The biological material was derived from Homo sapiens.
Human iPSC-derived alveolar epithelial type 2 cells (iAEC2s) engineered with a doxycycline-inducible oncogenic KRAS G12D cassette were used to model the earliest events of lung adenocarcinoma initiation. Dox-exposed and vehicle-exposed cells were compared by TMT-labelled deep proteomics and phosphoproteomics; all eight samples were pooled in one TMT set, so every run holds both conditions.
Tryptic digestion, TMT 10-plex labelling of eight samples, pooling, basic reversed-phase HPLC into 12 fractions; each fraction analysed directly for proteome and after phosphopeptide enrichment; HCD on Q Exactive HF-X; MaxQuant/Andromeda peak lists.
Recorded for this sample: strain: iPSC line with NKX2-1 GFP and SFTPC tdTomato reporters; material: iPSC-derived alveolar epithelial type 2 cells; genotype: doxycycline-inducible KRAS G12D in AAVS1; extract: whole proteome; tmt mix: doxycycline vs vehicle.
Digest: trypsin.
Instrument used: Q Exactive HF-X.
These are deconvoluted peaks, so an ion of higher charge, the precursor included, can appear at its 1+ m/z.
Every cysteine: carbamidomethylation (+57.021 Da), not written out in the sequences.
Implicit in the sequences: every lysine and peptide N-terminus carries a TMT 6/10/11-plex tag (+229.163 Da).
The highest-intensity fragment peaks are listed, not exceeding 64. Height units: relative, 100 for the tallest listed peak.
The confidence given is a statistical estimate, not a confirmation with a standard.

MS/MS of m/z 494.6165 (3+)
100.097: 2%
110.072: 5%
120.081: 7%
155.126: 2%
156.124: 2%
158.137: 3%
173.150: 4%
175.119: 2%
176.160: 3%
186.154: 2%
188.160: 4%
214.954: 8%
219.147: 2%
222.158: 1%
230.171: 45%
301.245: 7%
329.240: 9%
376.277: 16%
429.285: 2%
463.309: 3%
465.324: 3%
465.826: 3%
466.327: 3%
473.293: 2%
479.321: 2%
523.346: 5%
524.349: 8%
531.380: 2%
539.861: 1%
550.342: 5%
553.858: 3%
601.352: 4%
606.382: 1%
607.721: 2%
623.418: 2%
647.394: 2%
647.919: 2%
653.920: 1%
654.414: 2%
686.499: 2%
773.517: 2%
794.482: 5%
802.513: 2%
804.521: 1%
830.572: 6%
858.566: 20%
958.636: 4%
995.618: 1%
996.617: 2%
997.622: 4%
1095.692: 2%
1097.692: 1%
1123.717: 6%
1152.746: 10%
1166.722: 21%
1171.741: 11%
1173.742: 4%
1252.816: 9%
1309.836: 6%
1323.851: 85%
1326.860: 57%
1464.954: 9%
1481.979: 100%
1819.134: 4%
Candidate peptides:
  VSGAGFSPSSK - probable, 90%
Modifications: only the fixed ones; Elemental formula: C60[13C]8H110N14[15N]2O20; Calculated monoisotopic mass: 1480.8291 Da; Mass error: -1.0 ppm; Intensity explained: 18%; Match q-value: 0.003; From protein: 182 kDa tankyrase-1-binding protein (TNKS1BP1, Q9C0C2); Residues: 1132-1142; Protein's organism: Homo sapiens; Measured neutral mass: 1480.828 Da; Residues whose order the peaks leave open: S2-G3, A4-G5, F6-S7
Fragment assignments: y1 (376.28), y2 (463.31), y3 (550.34), y4 (647.39), b1 (329.24), b3 (473.29), b5 (601.35), a1 (301.25), imm(F) (120.08), intact tag (230.17)